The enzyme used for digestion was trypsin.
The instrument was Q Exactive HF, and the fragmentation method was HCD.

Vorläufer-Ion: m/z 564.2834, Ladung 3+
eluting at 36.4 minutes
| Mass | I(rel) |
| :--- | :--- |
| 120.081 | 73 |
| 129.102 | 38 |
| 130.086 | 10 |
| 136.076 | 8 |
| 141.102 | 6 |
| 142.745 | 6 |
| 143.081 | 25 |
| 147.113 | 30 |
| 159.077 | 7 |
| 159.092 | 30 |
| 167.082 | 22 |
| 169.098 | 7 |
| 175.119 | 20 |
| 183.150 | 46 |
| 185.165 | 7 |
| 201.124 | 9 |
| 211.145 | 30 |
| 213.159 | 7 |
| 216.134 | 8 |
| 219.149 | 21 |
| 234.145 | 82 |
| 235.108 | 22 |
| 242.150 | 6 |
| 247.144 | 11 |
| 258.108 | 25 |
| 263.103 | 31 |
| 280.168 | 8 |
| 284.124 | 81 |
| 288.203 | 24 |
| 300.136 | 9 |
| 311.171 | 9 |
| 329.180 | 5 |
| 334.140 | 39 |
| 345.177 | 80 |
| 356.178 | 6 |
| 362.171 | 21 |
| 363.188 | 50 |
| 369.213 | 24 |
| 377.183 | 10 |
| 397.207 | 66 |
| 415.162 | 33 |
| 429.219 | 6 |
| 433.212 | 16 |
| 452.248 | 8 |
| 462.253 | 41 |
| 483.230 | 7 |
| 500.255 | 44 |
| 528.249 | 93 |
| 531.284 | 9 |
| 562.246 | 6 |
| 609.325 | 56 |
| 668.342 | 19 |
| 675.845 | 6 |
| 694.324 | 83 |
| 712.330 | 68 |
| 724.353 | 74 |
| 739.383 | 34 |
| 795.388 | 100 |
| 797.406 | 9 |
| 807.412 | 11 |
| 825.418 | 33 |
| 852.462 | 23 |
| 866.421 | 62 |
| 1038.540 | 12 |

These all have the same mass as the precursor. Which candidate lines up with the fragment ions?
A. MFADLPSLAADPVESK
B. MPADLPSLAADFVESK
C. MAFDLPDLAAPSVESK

The answer is MPADLPSLAADFVESK, option B. Matched ions (b and y): 4 for A, 13 for B and 4 for C.

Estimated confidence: near certain, 98%
Matched peaks: 120.081 is imm(F); 129.102 is y1-18; 130.086 is y1-17; 141.102 is int PA-28; 143.081 is int AA; 147.113 is y1; 169.098 is int PA; 183.150 is int LP-28; 201.124 is int SL; 211.145 is int LP; 216.134 is y2-18; 219.149 is int FV-28; 234.145 is y2; 235.108 is int DF-28; 247.144 is int FV; 258.108 is int AAD; 263.103 is int DF; 284.124 is int PAD; 300.136 is b3; 334.140 is int ADF; 345.177 is y3-18; 362.171 is int DFV; 363.188 is y3; 369.213 is int PSLA; 397.207 is int PADL; 415.162 is b4; 433.212 is int ADFV; 462.253 is y4; 500.255 is a5; 528.249 is b5; 609.325 is y5; 694.324 is b7-18; 712.330 is b7; 724.353 is y6; 795.388 is y7; 807.412 is b8-18; 825.418 is b8; 866.421 is y8